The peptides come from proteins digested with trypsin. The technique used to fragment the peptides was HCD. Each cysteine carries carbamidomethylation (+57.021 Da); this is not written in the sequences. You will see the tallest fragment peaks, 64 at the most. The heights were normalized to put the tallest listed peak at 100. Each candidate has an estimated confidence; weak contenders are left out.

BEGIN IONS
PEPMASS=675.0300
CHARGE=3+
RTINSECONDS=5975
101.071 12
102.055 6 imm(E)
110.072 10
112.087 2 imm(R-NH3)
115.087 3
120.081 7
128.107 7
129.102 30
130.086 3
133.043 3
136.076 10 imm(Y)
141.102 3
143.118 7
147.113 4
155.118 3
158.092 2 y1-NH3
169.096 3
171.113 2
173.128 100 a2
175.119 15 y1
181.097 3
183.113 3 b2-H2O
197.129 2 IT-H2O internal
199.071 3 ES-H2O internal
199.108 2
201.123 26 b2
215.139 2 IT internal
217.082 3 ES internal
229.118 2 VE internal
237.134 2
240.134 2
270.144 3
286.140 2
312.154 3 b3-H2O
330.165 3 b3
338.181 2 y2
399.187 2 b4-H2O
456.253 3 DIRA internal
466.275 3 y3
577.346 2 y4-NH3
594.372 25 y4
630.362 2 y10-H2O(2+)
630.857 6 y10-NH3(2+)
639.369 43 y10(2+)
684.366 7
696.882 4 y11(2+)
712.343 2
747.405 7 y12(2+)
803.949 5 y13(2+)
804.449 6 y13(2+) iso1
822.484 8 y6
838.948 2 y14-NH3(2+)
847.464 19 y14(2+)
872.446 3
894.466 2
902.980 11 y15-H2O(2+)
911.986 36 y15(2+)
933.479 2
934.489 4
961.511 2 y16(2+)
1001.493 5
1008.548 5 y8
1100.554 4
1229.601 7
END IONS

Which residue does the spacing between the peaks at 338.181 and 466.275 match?
The difference is 128.094, which corresponds to lysine (K), residue mass 128.095.

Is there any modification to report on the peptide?
No, none to report.

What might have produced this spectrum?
{"TVESITDIRADIDKKYR": 0.99}

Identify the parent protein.
Lysosome-associated membrane glycoprotein 1 (LAMP1, P11279), residues 138 to 154.

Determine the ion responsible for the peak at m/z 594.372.
m/z 594.372 is y4: the last 4 residues (KKYR), charge 1+.

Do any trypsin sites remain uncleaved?
3 in total, after R9, K14 and K15.

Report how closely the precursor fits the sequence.
Calculated m/z 675.0321 implies an error of -3.2 ppm.